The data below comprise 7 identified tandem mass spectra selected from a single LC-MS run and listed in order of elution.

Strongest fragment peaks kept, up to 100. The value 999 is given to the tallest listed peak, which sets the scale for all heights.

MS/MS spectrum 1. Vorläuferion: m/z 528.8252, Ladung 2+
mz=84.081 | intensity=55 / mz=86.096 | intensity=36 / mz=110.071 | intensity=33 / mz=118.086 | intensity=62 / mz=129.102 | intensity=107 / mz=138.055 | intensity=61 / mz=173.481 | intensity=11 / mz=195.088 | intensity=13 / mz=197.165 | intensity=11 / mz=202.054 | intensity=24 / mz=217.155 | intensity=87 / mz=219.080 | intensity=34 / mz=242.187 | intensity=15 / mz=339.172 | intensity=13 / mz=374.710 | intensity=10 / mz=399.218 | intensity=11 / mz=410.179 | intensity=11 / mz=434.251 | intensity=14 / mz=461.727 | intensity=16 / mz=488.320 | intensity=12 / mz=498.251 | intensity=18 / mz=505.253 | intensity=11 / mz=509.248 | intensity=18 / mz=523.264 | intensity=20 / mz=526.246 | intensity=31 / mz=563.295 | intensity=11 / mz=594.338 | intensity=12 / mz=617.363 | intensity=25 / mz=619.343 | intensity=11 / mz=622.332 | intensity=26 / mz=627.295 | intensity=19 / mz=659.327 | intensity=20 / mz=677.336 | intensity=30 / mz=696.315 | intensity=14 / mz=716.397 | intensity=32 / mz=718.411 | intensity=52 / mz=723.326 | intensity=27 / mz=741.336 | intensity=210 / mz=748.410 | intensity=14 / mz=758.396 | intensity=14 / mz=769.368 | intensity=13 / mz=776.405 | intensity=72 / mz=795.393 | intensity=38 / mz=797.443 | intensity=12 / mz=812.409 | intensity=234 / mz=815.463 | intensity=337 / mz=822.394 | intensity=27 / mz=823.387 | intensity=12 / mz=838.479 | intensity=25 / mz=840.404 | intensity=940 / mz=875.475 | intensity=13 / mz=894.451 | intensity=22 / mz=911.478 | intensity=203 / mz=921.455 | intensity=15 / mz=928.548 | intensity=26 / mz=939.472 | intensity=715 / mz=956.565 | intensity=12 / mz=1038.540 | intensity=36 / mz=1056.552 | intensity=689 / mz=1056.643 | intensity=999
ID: KLPTEITRV
Est. probability: 90%
Also possible: nothing close
Share of listed intensity explained: 28%
Precursor neutral mass: 1055.636 Da
Peak annotations:
parent	1056.643
y7	815.463
y1	118.086
imm. K-NH3	84.081
y6	718.411
imm. L/I	86.096
y8	928.548
y5	617.363
b2	242.187
y4	488.320

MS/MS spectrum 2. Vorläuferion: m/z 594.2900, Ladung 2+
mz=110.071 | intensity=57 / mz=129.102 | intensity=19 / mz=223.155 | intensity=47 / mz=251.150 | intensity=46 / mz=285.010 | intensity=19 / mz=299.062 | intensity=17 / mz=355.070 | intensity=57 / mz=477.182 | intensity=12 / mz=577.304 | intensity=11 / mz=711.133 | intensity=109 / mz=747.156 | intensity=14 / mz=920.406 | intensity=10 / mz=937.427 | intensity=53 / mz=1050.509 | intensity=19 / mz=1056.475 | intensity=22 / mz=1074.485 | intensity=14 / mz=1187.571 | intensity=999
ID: HLFDEKGNDL
Est. probability: 90%
Also possible: nothing close
Share of listed intensity explained: 82%
Precursor neutral mass: 1186.565 Da
Peak annotations:
parent	1187.571
imm. H	110.071
y8	937.427
a2	223.155
b2	251.150
b9	1056.475
y9	1050.509
y8-NH3	920.406

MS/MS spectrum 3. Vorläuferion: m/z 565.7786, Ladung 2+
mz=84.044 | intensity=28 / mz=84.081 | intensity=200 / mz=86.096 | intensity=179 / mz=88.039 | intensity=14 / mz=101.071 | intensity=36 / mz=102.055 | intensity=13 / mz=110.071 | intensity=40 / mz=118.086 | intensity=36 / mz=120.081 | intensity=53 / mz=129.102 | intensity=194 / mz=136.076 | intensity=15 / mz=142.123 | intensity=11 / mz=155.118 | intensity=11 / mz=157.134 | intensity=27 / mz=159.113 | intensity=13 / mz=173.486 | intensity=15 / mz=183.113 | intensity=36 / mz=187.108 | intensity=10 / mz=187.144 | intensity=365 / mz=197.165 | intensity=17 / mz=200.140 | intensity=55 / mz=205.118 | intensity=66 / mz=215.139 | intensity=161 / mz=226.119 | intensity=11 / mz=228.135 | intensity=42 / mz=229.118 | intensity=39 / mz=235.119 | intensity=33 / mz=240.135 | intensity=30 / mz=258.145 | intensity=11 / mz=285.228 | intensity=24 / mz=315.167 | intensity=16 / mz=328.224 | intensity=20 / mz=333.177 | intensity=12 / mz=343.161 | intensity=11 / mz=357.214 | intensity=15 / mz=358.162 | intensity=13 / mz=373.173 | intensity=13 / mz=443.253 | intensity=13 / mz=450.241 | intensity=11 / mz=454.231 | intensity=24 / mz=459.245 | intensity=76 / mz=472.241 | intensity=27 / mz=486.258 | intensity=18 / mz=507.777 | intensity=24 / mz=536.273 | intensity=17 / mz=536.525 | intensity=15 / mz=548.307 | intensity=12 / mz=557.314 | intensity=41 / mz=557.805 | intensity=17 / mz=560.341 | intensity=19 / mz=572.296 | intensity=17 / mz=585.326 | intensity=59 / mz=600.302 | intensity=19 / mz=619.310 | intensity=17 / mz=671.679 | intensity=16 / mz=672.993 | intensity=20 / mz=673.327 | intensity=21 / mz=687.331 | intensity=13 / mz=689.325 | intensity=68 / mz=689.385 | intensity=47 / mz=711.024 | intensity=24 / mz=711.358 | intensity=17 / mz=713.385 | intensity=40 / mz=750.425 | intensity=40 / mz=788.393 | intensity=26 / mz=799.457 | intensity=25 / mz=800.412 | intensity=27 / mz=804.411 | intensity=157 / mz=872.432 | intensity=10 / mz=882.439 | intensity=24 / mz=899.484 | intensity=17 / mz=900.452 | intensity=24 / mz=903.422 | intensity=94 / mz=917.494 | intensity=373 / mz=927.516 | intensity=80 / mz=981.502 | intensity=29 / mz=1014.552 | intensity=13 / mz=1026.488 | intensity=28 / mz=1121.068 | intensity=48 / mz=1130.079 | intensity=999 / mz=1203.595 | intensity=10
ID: NLDVPHSYSV
Est. probability: 90%
Also possible: nothing close
Share of listed intensity explained: 15%
Precursor neutral mass: 1129.543 Da
Peak annotations:
imm. L/I	86.096
y8	903.422
y6	689.325
y2	205.118
a2	200.140
b2	228.135
imm. H	110.071
y1	118.086
y7	788.393
a3	315.167
imm. Y	136.076
imm. D	88.039
b3	343.161
y2-H2O	187.108
Another precursor seems to contribute: TLLDEKVQSV/2 at m/z 566.32, with b2 215.139, b3 328.224, y3 333.177, b4 443.253, y5 560.341, b5 572.296, y6 689.385, b7 799.457, y7 804.411, y8 917.494, b8 927.516, b9 1014.552

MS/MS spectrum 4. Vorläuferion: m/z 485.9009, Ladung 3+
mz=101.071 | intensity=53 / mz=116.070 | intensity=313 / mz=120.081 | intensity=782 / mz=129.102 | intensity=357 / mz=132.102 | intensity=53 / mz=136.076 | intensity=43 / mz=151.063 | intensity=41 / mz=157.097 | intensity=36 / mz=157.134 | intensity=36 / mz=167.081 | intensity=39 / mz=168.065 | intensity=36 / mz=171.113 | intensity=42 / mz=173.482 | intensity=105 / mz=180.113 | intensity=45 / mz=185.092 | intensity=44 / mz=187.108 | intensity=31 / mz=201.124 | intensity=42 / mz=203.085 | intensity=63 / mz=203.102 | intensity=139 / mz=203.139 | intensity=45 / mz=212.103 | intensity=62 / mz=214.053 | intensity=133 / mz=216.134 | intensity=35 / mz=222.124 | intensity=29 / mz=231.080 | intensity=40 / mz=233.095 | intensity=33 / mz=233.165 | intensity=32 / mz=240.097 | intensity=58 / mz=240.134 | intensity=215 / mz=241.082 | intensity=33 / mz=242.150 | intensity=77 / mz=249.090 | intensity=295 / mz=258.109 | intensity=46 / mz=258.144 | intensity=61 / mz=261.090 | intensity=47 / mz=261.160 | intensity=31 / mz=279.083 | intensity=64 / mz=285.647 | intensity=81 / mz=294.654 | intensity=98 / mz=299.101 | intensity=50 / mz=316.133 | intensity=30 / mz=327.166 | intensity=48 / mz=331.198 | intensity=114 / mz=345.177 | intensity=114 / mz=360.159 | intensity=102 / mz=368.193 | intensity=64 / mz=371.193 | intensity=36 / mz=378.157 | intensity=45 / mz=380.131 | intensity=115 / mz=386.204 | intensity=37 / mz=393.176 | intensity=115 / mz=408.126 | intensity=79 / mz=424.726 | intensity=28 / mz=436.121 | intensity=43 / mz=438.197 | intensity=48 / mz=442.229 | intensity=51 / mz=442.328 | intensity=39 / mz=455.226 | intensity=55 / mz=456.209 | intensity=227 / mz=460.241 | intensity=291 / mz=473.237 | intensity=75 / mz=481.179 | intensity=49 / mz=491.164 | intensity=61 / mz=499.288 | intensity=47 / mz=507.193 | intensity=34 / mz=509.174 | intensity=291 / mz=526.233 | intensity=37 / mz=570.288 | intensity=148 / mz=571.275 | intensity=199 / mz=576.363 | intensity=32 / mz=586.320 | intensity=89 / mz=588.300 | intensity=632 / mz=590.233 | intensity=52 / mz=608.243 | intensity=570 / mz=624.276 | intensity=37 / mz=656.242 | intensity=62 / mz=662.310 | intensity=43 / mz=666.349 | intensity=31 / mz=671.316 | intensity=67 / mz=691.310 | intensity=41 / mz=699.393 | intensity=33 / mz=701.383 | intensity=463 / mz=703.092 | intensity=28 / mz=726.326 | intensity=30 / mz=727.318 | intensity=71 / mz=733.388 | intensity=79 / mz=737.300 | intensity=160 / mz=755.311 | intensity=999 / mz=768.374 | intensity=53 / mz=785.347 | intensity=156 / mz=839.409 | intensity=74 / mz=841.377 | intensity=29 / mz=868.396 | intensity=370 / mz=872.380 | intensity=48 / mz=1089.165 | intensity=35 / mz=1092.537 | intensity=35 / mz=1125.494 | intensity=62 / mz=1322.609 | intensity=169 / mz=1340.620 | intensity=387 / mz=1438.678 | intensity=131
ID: TM(+15.99)MEVFLQEKSP
Est. probability: 95%
Also possible: nothing close
Share of listed intensity explained: 74%
Precursor neutral mass: 1454.681 Da
Peak annotations:
b6	755.311
imm. F	120.081
y5	588.300
b5	608.243
y6	701.383
b11	1340.620
b7	868.396
y1	116.070
b2	249.090
y4	460.241
b4	509.174
int(EK-H2O)	240.134
y5-NH3	571.275
b11-H2O	1322.609
b6-H2O	737.300
y5-H2O	570.288
y2	203.102
b3	380.131
int(EKS)	345.177
y3	331.198
int(MEV)	360.159
y5^2+	294.654
y5-H2O^2+	285.647
int(M(+15.99)ME)	408.126
int(LQ)	242.150
int(QEKS)	473.237
a6	727.318
int(QEK-H2O)	368.193
int(M(+15.99)M)	279.083
b9	1125.494
b4-H2O	491.164
int(EK)	258.144
int(QE-H2O)	240.097
imm. Q	101.071
b5-H2O	590.233
y4-H2O	442.229
a4	481.179
int(EKS-H2O)	327.166
int(LQEK)	499.288
int(ME)	261.090
int(QE)	258.109
y2-H2O	185.092
b6-CH4SO	691.310
b2-H2O	231.080
int(QEK)	386.204
y3-H2O^2+	157.097
int(LQE)	371.193
int(KS)	216.134
int(M(+15.99)MEV)	507.193
int(ME-CO)	233.095
int(FL-CO)	233.165
int(FL)	261.160
b3-CH4SO	316.133
y7^2+	424.726

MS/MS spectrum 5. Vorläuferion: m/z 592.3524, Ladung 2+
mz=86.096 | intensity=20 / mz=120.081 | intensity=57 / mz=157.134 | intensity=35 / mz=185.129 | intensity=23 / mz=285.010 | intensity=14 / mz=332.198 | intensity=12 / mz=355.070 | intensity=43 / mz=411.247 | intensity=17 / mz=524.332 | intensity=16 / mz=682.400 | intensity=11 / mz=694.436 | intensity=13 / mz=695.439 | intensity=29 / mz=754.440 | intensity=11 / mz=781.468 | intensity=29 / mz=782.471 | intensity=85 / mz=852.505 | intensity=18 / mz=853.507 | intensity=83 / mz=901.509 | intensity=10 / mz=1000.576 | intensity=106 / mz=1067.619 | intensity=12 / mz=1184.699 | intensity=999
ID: ALFASGLIHRV
Est. probability: 90%
Also possible: nothing close
Share of listed intensity explained: 15%
Precursor neutral mass: 1182.690 Da
Peak annotations:
imm. F	120.081
a2	157.134
y7	781.468
b2	185.129
imm. L/I	86.096
y8	852.505
y3	411.247
y4	524.332
y6	694.436
b3	332.198

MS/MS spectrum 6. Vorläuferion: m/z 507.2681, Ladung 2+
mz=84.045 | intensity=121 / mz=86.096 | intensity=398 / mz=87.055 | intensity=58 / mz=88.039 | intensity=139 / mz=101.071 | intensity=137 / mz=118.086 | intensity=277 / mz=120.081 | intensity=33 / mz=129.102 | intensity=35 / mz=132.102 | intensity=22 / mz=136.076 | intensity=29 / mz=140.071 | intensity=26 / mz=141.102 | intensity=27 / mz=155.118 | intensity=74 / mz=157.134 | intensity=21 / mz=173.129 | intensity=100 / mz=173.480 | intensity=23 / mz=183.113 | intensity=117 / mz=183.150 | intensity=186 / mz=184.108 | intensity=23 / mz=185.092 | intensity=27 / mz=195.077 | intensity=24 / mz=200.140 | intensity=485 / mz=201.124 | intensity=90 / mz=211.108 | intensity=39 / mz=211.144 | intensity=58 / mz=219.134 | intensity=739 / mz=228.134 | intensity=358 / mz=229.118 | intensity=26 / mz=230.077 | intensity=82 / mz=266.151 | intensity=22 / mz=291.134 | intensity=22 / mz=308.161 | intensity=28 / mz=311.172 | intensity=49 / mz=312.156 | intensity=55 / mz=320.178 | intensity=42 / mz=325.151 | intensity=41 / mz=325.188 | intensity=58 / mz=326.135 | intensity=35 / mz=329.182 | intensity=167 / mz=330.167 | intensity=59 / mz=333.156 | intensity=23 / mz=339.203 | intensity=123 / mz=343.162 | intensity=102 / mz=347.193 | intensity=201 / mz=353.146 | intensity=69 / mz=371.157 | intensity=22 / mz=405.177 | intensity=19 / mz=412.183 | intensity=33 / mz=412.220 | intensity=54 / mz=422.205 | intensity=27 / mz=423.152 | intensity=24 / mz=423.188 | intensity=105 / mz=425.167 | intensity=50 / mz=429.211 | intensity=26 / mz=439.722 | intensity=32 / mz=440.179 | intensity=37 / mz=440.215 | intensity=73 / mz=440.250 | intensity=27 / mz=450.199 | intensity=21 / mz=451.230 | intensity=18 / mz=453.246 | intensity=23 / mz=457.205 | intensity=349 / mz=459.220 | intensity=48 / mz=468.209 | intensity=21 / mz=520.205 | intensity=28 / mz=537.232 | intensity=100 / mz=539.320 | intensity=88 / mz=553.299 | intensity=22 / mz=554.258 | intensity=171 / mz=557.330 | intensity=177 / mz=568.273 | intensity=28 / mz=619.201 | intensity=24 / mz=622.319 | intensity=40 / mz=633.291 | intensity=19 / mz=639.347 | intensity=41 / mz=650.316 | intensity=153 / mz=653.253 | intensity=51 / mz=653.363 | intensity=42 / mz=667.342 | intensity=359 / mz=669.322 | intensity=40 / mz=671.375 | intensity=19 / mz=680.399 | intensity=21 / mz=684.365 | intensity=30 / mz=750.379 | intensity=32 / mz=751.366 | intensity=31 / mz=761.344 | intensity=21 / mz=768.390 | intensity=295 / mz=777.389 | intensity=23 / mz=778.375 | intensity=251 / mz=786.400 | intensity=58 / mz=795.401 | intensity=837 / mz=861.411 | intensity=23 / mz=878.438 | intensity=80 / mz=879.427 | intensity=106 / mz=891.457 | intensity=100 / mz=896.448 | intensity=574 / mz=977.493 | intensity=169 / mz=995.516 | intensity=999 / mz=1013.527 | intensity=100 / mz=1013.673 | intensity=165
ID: NLDNPIQTV
Est. probability: 99%
Also possible: nothing close
Share of listed intensity explained: 71%
Precursor neutral mass: 1012.522 Da
Peak annotations:
b7	795.401
y2	219.134
b8	896.448
a2	200.140
imm. L/I	86.096
b6	667.342
b2	228.134
b4	457.205
y7-H2O	768.390
y1	118.086
b7-NH3	778.375
y3	347.193
int(PI-CO)	183.150
y5	557.330
b5	554.258
y3-H2O	329.182
b6-NH3	650.316
imm. D	88.039
imm. Q	101.071
int(PIQ)	339.203
imm. Q-NH3	84.045
b8-NH3	879.427
b3	343.162
b5-NH3	537.232
parent	1013.527
y2-H2O	201.124
y5-H2O	539.320
int(DN)	230.077
b8-H2O	878.438
int(LDNP)	440.215
y3-NH3	330.167
y7	786.400
a1	87.055
int(NPI)	325.188
int(PI)	211.144
y6-H2O	653.363
a6	639.347
b3-H2O	325.151
b2-NH3	211.108
b4-NH3	440.179
b3-NH3	326.135
int(PIQT)	440.250
a4	429.211
int(LD)	229.118
b7-H2O	777.389
int(NPIQ)	453.246
y6	671.375

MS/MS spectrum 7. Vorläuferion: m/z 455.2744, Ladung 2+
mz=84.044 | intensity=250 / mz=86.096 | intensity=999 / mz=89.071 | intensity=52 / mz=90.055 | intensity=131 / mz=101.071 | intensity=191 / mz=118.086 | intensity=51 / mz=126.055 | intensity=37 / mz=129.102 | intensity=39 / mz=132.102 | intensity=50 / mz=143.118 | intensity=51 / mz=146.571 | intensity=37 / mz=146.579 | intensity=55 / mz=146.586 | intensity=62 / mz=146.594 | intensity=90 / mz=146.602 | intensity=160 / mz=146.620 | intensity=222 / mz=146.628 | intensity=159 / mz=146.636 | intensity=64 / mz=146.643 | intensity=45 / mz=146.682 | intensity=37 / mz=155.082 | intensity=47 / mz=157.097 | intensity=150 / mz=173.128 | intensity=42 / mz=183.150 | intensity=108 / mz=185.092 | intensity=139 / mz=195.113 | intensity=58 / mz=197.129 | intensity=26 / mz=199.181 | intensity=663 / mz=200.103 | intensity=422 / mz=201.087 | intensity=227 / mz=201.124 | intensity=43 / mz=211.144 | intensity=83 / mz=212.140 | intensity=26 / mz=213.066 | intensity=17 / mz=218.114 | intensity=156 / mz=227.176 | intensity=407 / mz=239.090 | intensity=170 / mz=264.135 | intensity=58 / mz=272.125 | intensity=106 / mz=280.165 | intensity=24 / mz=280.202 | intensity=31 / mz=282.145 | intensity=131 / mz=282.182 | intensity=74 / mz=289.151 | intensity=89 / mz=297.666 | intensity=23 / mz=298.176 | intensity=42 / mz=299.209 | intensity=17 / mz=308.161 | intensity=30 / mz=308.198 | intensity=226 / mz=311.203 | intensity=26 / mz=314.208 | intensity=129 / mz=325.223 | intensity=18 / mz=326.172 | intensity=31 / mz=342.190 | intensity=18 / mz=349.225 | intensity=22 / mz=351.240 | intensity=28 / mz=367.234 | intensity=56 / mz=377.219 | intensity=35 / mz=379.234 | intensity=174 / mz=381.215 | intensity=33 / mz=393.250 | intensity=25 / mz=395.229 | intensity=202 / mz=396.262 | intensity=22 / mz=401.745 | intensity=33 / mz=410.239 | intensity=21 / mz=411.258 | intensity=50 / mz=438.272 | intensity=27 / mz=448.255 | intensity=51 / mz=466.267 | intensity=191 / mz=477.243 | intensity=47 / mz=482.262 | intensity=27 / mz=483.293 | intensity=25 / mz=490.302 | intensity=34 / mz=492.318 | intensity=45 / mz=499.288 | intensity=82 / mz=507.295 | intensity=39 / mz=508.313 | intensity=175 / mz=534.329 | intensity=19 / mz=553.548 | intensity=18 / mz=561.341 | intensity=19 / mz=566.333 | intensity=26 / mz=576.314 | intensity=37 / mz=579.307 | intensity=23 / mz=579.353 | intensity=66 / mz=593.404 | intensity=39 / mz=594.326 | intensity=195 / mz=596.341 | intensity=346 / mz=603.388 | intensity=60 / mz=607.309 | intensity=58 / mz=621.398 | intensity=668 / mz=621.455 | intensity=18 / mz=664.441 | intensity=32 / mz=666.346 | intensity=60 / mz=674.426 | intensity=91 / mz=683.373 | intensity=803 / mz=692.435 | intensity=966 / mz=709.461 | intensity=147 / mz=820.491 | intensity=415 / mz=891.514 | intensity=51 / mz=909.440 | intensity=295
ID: LISPPLAQA
Est. probability: 99%
Also possible: nothing close
Share of listed intensity explained: 74%
Precursor neutral mass: 908.534 Da
Peak annotations:
imm. L/I	86.096
b7	692.435
y7	683.373
b6	621.398
a2	199.181
y2-H2O	200.103
b8	820.491
b2	227.176
y6	596.341
imm. Q-NH3	84.044
y2-NH3	201.087
int(PPL)	308.198
int(ISPP)	395.229
imm. Q	101.071
b5	508.313
int(PPLA)	379.234
y2	218.114
int(SP-CO)	157.097
int(SP)	185.092
y1	90.055
int(SPP)	282.145
b3	314.208
int(PL-CO)	183.150
y3-NH3	272.125
b7-H2O	674.426
y3	289.151
int(PL)	211.144
y5	499.288
int(PLA)	282.182
b6-H2O	603.388
y7-NH3	666.346
int(SPP-H2O)	264.135
int(PP)	195.113
b4	411.258
int(IS)	201.124
int(ISP)	298.176
int(IS-CO)	173.128
a6	593.404
int(PPLAQ)	507.295
b5-H2O	490.302
a7	664.441
y5-NH3	482.262
b4-H2O	393.250
int(ISP-H2O)	280.165
int(PLAQ)	410.239

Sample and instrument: The sample analysed here came from Homo sapiens. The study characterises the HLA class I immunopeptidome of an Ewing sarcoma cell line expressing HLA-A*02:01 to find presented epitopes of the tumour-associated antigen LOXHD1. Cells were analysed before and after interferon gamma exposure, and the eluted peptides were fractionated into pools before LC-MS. The sample: run type: fraction series; strain: SK-N-MC expressing HLA-A*02:01; material: cells; health: Ewing sarcoma; treatment: untreated; extract: HLA class I peptides (bb7.2 immunoprecipitation); fraction: 8. Note that the peptides were measured with no protease digestion. Measured on Orbitrap Fusion.